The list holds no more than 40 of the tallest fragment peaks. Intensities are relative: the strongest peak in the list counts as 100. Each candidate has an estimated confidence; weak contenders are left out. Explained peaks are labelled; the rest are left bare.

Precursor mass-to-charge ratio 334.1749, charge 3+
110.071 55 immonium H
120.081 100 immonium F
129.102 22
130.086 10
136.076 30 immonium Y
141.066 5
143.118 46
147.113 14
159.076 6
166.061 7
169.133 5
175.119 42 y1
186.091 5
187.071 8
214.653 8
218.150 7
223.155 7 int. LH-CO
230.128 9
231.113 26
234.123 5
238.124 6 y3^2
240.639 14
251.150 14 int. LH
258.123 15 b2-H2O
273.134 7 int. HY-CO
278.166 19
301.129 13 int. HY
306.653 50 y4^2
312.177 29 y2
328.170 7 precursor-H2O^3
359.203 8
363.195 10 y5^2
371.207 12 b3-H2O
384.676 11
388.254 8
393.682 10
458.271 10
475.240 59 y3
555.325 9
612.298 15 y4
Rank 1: QFLHYHR
Probability: 0.50
Lower-ranked matches: QFIHYHR [0.50]
Measured neutral mass: 999.503 Da

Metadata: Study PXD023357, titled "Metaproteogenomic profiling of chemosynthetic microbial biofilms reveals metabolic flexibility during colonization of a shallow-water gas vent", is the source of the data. The protease used was trypsin.